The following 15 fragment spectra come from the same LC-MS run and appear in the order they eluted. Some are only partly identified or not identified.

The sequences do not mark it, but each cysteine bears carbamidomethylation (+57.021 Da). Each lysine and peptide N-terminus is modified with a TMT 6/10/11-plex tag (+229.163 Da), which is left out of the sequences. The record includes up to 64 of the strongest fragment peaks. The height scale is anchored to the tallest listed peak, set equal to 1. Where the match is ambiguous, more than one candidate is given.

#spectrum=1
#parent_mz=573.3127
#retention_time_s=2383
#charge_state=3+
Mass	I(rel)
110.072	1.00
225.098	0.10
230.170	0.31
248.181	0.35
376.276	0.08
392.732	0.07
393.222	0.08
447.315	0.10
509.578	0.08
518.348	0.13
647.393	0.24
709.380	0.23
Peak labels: y1+ 376.276; y2+ 447.315; y3+ 518.348; y4+ 647.393; y5++ 392.732; b4+ 709.380; int HS 225.098; imm H 110.072; intact tag 230.170
Plausible peptides:
1) HNLDHSHEAAK isolated at M+1 (secure)
Calculated monoisotopic mass: 1715.9109 Da
Organism: Felis catus
Precursor neutral mass: 1716.916 Da (M+1 peak)
Stretches of unproven order: H1-D4, H5-S6

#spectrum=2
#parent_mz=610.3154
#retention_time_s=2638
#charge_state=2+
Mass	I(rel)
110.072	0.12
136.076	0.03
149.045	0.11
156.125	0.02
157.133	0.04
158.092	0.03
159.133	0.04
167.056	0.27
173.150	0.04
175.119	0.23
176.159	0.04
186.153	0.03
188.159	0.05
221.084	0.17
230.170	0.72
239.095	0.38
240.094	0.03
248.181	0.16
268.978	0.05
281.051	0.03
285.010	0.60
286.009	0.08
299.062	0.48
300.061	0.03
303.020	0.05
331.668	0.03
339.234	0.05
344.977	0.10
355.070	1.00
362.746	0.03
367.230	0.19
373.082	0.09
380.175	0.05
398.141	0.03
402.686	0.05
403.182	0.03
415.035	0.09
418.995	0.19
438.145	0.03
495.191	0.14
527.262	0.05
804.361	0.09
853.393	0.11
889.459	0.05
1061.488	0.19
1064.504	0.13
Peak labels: y1+ 175.119; y6+ 853.393; b1+ 367.230; b2+ 527.262; b4+ 804.361; b4++ 402.686; y1-NH3+ 158.092; a1+ 339.234; imm H 110.072; imm Y 136.076; intact tag 230.170
Plausible peptides:
1) HCYNIQR (outside chance)
Precursor neutral mass: 1218.616 Da

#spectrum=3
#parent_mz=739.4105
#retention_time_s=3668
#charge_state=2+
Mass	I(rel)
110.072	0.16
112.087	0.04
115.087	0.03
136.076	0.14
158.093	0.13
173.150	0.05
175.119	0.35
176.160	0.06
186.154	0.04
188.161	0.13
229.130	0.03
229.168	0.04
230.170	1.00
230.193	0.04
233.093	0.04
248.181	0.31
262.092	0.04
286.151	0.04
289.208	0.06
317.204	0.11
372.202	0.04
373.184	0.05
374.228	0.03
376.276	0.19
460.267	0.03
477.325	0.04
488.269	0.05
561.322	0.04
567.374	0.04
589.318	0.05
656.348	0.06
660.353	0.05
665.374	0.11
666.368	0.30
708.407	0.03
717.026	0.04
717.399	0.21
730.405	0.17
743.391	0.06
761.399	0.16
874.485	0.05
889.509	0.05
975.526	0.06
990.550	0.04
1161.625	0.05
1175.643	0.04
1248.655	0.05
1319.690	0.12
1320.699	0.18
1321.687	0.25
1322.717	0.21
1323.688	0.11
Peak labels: y1+ 175.119; y9+ 889.509; y10+ 990.550; y12+ 1161.625; b1+ 317.204; b2+ 374.228; b3+ 488.269; b4+ 589.318; b5+ 660.353; b6+ 761.399; b7+ 874.485; b8+ 975.526; b10+ 1175.643; y1-NH3+ 158.093; y2-NH3+ 229.130; y3-NH3+ 286.151; y4-H2O+ 372.202; y4-NH3+ 373.184; b6-H2O+ 743.391; a1+ 289.208; a3+ 460.267; a4+ 561.322; parent-H2O++ 730.405; imm R-NH3 112.087; intact tag 230.170
Plausible peptides:
1) SGNTATLTISGAR (secure)
Calculated monoisotopic mass: 1476.8099 Da
Precursor mass error: -2.3 ppm
Precursor neutral mass: 1476.806 Da
Peptide ends: one end was not made by the enzyme
Stretches of unproven order: I9-S10, G11-A12

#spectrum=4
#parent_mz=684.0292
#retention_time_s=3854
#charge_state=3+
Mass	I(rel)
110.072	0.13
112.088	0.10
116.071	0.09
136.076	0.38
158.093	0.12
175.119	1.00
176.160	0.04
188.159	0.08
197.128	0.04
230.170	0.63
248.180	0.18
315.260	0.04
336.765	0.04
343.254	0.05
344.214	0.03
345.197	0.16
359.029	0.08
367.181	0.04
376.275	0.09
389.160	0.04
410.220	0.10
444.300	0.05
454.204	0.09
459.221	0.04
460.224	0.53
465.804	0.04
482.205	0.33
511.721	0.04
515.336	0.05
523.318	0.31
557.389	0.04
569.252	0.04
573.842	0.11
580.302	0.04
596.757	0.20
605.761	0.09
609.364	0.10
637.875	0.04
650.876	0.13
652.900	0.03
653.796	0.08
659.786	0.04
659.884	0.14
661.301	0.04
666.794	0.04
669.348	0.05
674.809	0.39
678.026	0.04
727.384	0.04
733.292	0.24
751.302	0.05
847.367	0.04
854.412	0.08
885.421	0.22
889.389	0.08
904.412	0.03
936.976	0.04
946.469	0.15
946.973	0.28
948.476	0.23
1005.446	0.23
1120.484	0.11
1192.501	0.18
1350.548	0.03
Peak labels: y1+ 175.119; y4+ 569.252; y8+ 1005.446; y9+ 1120.484; y12++ 854.412; b1+ 343.254; b4++ 465.804; b5++ 523.318; b6++ 573.842; b7++ 609.364; b8++ 659.884; y1-NH3+ 158.093; y3-NH3+ 389.160; b8-H2O++ 650.876; a1+ 315.260; parent-H2O+++ 678.026; imm R-NH3 112.088; imm Y 136.076; intact tag 230.170
Plausible peptides:
1) LKTEDTATYYCAR (secure)
Calculated monoisotopic mass: 2049.0607 Da
Precursor mass error: +2.5 ppm
Precursor neutral mass: 2049.066 Da
Peptide ends: one end was not made by the enzyme
Stretches of unproven order: K2-E4, Y10-A12

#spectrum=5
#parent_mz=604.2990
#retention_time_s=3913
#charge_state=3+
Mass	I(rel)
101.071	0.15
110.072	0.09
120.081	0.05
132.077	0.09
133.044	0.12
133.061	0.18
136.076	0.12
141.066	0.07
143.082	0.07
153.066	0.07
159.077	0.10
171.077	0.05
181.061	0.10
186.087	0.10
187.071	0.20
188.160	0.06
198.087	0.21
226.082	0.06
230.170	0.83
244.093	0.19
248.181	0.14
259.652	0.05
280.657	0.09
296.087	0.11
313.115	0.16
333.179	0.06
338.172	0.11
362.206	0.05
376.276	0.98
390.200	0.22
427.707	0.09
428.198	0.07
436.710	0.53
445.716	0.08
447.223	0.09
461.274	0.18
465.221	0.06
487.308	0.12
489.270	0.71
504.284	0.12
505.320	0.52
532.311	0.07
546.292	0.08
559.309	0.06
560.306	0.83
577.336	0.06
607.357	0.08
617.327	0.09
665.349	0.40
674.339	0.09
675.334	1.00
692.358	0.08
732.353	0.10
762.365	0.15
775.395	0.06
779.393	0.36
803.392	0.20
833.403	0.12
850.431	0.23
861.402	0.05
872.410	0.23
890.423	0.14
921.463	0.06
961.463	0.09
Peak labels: y1+ 376.276; y2+ 505.320; y3+ 665.349; y3++ 333.179; y4+ 779.393; y5+ 850.431; y6+ 921.463; b1+ 390.200; b2+ 489.270; b3+ 560.306; b4+ 675.334; b5+ 803.392; b6+ 890.423; b7+ 961.463; y2-H2O+ 487.308; y4-NH3+ 762.365; y5-NH3+ 833.403; b6-H2O+ 872.410; a1+ 362.206; a2+ 461.274; a3+ 532.311; a5+ 775.395; int SA-H2O 141.066; int AA 143.082; int SA 159.077; int AN 186.087; int AD 187.071; int DQ 244.093; imm Q 101.071; imm C(cam) 133.044; intact tag 230.170
Plausible peptides:
1) CVADQSAANCEK (secure)
Calculated monoisotopic mass: 1809.8755 Da
Precursor mass error: -0.2 ppm
Organism: Felis catus
Precursor neutral mass: 1809.875 Da
Peptide ends: one end was not made by the enzyme
Stretches of unproven order: none

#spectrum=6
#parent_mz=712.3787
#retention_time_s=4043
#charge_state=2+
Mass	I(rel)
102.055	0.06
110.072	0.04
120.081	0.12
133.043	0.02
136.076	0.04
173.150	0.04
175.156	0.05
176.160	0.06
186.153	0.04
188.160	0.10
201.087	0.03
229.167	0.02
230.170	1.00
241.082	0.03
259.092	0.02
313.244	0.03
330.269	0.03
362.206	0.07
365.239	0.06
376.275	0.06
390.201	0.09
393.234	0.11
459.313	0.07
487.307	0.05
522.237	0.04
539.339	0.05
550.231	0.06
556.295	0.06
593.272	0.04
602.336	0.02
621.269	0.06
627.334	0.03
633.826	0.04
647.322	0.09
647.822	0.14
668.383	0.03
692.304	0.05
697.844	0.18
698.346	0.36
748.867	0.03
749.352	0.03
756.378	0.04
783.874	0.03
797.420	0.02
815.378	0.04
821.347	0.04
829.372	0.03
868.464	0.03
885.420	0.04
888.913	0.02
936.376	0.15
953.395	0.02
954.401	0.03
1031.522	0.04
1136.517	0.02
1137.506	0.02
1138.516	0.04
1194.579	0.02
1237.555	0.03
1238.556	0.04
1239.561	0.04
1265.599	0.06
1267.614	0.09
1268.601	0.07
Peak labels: y1+ 376.275; y2+ 539.339; y3+ 668.383; y4+ 797.420; y5+ 868.464; y6+ 1031.522; b1+ 393.234; b2+ 556.295; b3+ 627.334; b4+ 756.378; b5+ 885.420; a1+ 365.239; imm E 102.055; imm Y 136.076; intact tag 230.170
Plausible peptides:
1) YYAEEYK (probable)
Calculated monoisotopic mass: 1422.7437 Da
Precursor mass error: -0.6 ppm
Organism: Felis catus
Precursor neutral mass: 1422.743 Da
Peptide ends: one end was not made by the enzyme
Stretches of unproven order: none

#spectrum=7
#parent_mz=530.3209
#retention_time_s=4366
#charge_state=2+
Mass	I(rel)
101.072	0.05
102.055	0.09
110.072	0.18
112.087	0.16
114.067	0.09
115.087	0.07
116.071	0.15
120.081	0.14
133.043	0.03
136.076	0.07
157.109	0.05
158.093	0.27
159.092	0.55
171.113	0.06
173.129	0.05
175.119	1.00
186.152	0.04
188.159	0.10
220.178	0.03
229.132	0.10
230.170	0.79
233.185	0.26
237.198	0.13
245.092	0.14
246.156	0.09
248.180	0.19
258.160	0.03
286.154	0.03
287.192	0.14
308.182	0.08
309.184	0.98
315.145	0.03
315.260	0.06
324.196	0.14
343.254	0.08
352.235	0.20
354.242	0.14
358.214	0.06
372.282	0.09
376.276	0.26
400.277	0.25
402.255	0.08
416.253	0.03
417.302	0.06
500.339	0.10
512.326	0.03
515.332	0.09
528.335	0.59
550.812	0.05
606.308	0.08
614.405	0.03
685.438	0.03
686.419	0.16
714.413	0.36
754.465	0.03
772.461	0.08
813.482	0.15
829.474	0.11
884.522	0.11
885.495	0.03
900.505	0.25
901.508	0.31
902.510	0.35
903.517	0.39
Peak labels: y1+ 175.119; y2+ 246.156; b1+ 287.192; b2+ 400.277; b3+ 528.335; b4+ 714.413; b5+ 813.482; b6+ 884.522; y1-H2O+ 157.109; y1-NH3+ 158.093; y2-NH3+ 229.132; a2+ 372.282; a3+ 500.339; a4+ 686.419; imm Q 101.072; imm R-NH3 112.087; imm W 159.092; intact tag 230.170
Plausible peptides:
1) GLQWVAR isolated at M+1 (secure)
Calculated monoisotopic mass: 1057.6236 Da
Precursor neutral mass: 1058.627 Da (M+1 peak)
Stretches of unproven order: none

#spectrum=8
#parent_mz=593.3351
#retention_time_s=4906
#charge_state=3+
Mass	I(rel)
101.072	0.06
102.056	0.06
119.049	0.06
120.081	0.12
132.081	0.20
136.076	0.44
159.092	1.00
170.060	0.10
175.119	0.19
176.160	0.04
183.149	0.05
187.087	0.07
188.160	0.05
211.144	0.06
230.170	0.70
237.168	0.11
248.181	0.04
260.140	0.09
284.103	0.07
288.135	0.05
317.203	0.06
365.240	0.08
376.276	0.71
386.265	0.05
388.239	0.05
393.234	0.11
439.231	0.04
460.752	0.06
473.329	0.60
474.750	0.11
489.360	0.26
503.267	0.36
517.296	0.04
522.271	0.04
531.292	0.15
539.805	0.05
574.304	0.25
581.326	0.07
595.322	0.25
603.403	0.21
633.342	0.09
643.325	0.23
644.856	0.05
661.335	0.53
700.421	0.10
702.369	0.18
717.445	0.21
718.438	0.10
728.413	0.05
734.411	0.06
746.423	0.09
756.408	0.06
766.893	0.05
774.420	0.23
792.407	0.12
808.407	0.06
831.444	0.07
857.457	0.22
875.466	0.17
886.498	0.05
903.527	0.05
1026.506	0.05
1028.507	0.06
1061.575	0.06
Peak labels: y1+ 376.276; y2+ 489.360; y3+ 603.403; y4+ 717.445; y5+ 903.527; b1+ 317.203; b2+ 388.239; b3+ 503.267; b4+ 574.304; b5+ 661.335; b6+ 774.420; b7+ 875.466; y4-NH3+ 700.421; y5-NH3+ 886.498; b5-H2O+ 643.325; b6-H2O+ 756.408; b7-H2O+ 857.457; a5+ 633.342; a6+ 746.423; int TW-CO 260.140; int TW 288.135; imm W 159.092; intact tag 230.170
Plausible peptides:
1) SADASLTWNNLK (favoured)
Precursor neutral mass: 1776.983 Da

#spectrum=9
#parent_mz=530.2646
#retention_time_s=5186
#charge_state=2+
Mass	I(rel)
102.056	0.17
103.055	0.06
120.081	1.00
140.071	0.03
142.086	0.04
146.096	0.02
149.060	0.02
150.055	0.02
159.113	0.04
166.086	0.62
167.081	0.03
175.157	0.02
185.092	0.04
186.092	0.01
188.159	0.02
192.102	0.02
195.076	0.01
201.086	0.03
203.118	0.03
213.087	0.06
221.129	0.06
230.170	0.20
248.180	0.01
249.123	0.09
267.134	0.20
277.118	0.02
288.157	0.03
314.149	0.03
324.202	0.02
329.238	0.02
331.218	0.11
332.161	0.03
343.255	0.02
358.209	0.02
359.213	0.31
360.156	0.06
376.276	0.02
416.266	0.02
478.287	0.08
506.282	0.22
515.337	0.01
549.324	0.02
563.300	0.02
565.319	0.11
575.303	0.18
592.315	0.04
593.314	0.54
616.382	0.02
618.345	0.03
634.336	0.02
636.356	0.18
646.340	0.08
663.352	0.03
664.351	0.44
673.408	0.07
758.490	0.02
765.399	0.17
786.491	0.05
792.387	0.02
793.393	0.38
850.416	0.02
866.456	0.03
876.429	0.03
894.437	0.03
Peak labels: y1+ 166.086; y2+ 267.134; b1+ 359.213; b2+ 506.282; b3+ 593.314; b4+ 664.351; b5+ 793.393; b6+ 894.437; y2-H2O+ 249.123; b3-H2O+ 575.303; b4-H2O+ 646.340; b6-H2O+ 876.429; a1+ 331.218; a2+ 478.287; a3+ 565.319; a4+ 636.356; a5+ 765.399; int AE 201.086; imm E 102.056; imm F 120.081; intact tag 230.170
Plausible peptides:
1) EFSAETF (secure)
Calculated monoisotopic mass: 1058.5123 Da
Precursor mass error: +2.2 ppm
Organism: Felis catus
Precursor neutral mass: 1058.515 Da
Peptide ends: one end was not made by the enzyme
Stretches of unproven order: none

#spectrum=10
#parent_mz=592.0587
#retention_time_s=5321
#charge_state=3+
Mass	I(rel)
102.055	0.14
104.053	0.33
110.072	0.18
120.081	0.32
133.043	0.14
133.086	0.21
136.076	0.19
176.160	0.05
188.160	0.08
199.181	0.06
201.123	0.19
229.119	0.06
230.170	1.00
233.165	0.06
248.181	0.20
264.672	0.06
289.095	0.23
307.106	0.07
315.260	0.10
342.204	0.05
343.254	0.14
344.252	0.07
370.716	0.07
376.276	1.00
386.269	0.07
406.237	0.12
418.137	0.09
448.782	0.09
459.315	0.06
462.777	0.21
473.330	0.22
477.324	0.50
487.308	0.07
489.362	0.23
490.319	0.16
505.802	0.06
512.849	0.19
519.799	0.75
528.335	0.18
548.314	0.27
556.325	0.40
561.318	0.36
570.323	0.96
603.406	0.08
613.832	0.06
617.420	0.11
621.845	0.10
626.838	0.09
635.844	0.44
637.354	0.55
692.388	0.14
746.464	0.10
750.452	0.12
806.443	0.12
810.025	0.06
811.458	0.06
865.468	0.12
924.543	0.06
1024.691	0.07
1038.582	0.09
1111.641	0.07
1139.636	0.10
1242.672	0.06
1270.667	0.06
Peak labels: y1+ 376.276; y2+ 473.330; y5+ 1024.691; y5++ 512.849; b1+ 343.254; b2+ 490.319; b3+ 603.406; a1+ 315.260; imm F 120.081; intact tag 230.170
Plausible peptides:
1) IFIFPPKPK (secure)
Calculated monoisotopic mass: 1773.1525 Da
Precursor mass error: +1.0 ppm
Precursor neutral mass: 1773.154 Da
Peptide ends: one end was not made by the enzyme
Stretches of unproven order: P5-K7

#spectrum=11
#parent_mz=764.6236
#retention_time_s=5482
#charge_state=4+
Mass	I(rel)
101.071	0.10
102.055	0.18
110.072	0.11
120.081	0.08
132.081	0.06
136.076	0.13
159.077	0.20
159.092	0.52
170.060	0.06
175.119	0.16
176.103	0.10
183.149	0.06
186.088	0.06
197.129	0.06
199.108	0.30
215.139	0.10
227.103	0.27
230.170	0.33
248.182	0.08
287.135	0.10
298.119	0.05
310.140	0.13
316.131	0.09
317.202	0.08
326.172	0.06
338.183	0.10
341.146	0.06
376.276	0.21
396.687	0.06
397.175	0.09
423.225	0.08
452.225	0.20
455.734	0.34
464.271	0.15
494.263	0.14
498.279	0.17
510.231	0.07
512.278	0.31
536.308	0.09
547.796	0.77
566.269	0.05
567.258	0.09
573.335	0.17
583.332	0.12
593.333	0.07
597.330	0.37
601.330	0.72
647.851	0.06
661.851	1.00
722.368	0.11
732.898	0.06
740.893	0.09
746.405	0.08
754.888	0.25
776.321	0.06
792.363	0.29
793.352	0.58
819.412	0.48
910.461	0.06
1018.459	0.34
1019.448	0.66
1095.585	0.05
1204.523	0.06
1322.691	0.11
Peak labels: y1+ 175.119; y2+ 338.183; y3+ 452.225; y4+ 567.258; y6+ 793.352; y6++ 397.175; y8+ 1019.448; y8++ 510.231; y10+ 1204.523; b1+ 317.202; b2+ 464.271; b3+ 601.330; b6+ 910.461; b6++ 455.734; b7++ 512.278; b8++ 547.796; b9++ 597.330; b10+ 1322.691; b10++ 661.851; b11++ 754.888; b12++ 819.412; y6-NH3+ 776.321; a3+ 573.335; int TG 159.077; int GQ 186.088; int IT-H2O 197.129; int PE-CO 199.108; int IT 215.139; int PE 227.103; int TGQ 287.135; int EW-H2O 298.119; int PPD 310.140; int EW 316.131; int PDI 326.172; int PPDI 423.225; int PPDIA 494.263; int PPDIAV 593.333; imm Q 101.071; imm E 102.055; imm H 110.072; imm F 120.081; imm Y 136.076; imm W 159.092; intact tag 230.170
Plausible peptides:
1) SFHPPDIAVEWEITGQPEPEN[Deamidated]NYR (probable)
Calculated monoisotopic mass: 3054.4562 Da
Precursor mass error: +3.0 ppm
Precursor neutral mass: 3054.465 Da
Stretches of unproven order: P4-D6, I13-T14, G15-Q16, P17-E18, P19-E20

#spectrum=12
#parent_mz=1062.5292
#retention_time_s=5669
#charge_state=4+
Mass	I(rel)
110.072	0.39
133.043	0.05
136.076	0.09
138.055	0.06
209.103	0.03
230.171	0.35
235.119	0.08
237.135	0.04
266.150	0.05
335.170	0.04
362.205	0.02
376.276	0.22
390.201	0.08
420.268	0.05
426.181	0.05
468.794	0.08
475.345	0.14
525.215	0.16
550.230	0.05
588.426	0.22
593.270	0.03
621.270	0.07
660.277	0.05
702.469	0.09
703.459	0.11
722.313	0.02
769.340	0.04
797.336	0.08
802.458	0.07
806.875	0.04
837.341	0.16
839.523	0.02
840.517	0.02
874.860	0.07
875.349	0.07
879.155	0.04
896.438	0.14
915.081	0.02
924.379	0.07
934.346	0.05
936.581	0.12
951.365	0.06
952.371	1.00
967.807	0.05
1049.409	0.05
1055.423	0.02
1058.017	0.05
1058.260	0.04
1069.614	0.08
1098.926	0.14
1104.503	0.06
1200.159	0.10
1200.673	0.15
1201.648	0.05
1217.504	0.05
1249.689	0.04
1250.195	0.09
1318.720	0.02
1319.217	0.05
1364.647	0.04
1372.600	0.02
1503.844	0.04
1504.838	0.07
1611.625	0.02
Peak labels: none
Plausible peptides: unknown
Precursor neutral mass: 4246.088 Da

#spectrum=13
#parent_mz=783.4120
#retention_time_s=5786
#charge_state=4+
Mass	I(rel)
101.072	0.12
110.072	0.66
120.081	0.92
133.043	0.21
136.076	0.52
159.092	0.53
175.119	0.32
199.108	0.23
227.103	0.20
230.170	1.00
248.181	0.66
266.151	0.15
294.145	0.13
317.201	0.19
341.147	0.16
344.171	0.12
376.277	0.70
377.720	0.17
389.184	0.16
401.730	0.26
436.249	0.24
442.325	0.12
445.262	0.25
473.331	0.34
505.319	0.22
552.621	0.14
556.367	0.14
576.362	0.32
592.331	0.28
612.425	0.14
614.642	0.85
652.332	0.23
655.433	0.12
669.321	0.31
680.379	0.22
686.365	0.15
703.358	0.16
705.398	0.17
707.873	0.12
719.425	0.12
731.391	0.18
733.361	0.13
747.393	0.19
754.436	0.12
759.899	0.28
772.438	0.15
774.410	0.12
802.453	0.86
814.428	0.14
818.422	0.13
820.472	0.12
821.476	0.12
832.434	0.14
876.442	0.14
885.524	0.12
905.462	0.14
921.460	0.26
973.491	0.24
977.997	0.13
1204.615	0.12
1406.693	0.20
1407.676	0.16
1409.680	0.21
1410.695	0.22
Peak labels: y1+ 376.277; y5+ 820.472; b1+ 317.201; b5+ 802.453; b5++ 401.730; b11++ 707.873; b6-H2O++ 436.249; imm H 110.072; imm F 120.081; intact tag 230.170; y5+ iso1 821.476
Plausible peptides:
1) SLSRESSLSHTSSFSASLDVEEVSK isolated at M+3 (outside chance)
Precursor neutral mass: 3129.619 Da (M+3 peak)

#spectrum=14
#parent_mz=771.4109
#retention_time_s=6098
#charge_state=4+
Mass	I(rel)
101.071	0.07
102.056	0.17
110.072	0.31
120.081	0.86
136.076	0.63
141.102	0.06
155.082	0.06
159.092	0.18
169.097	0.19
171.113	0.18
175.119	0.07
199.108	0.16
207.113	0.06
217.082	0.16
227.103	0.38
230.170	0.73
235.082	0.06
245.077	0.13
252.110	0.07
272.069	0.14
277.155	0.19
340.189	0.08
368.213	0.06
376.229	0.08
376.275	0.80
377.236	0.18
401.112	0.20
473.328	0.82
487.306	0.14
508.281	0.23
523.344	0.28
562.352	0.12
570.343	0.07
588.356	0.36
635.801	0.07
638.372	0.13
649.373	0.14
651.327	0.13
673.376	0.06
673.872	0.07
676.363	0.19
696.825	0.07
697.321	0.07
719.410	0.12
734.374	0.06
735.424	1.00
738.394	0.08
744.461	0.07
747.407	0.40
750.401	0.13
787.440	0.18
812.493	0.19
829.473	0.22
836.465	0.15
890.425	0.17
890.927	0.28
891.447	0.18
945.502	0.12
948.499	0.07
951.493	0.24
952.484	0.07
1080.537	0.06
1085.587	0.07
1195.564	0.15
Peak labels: y1+ 376.275; y2+ 523.344; y3+ 638.372; y4++ 368.213; y7+ 1085.587; y9++ 649.373; y11++ 787.440; b3+ 487.306; b4+ 588.356; b5+ 735.424; b6+ 836.465; b7+ 951.493; b8+ 1080.537; b9+ 1195.564; b4-H2O+ 570.343; int TD 217.082; int DE 245.077; int NH 252.110; int YL 277.155; imm E 102.056; imm H 110.072; imm F 120.081; imm Y 136.076; intact tag 230.170
Plausible peptides:
1) GISTFTDEDNTVYLLVVNHPDFK (secure)
Calculated monoisotopic mass: 3081.6065 Da
Precursor mass error: +2.6 ppm
Organism: Felis catus
Precursor neutral mass: 3081.614 Da
Peptide ends: one end was not made by the enzyme
Stretches of unproven order: G1-S3, N10-V12, Y13-L14, L15-V16, V17-H19

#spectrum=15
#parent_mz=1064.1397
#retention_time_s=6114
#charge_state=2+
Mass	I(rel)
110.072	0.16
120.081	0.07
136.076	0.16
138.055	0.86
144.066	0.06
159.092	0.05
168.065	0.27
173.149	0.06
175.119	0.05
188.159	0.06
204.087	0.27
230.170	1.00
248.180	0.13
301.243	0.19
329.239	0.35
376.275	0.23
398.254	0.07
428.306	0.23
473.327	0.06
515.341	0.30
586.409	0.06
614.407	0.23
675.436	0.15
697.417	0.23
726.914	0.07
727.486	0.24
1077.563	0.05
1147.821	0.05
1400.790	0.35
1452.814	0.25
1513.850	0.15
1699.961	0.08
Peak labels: y1+ 376.275; y3+ 675.436; y6+ 1077.563; y9+ 1400.790; y10+ 1513.850; y12+ 1699.961; b1+ 329.239; b2+ 428.306; b3+ 515.341; b4+ 614.407; b5+ 727.486; b11+ 1452.814; b11++ 726.914; a1+ 301.243; a4+ 586.409; imm H 110.072; imm W 159.092; intact tag 230.170
Plausible peptides:
1) VVSVLPILHQDWLK and a sodium ion in place of a proton (+21.982 Da), position not fixed by the fragments (probable)
Precursor neutral mass: 2126.265 Da

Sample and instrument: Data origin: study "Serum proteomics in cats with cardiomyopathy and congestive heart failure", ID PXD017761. The sample was obtained from Felis catus. Conditions of this sample: material: serum. Proteins were proteolysed with trypsin. Acquisition instrument: Q Exactive.